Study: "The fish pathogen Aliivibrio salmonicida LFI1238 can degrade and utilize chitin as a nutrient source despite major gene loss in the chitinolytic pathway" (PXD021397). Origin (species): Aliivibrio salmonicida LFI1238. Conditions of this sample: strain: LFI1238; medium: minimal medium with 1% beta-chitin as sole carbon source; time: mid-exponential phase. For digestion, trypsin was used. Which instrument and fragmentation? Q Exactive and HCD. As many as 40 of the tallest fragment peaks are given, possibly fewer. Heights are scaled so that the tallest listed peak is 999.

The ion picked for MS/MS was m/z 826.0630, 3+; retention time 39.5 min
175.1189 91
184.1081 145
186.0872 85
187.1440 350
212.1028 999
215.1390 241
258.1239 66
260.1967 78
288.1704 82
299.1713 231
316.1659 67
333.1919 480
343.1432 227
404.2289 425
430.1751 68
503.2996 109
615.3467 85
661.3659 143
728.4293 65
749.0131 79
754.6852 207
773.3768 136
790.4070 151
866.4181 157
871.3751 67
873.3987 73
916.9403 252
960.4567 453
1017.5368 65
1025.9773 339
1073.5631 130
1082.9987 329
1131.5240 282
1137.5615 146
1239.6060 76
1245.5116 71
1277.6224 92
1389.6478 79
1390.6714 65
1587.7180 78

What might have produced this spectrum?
{"LTPNMSTWRPC[Carbamidomethyl]DQVESAVAWK": "very high, 99%"}

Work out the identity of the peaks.
333.1919: y2 | 404.2289: y3 | 503.2996: y4 | 661.3659: y6 | 790.4070: y7 | 1017.5368: y9 | 1389.6478: y12 | 773.3768: y13^2 | 866.4181: y14^2 | 916.9403: y15^2 | 960.4567: y16^2 | 1025.9773: y17^2 | 1082.9987: y18^2 | 1131.5240: y19^2 | 754.6852: y19^3 | 215.1390: b2 | 316.1659: y2-NH3 | 187.1440: a2 | 184.1081: int PN-CO | 212.1028: int PN | 258.1239: int AW | 343.1432: int PNM | 430.1751: int PNMS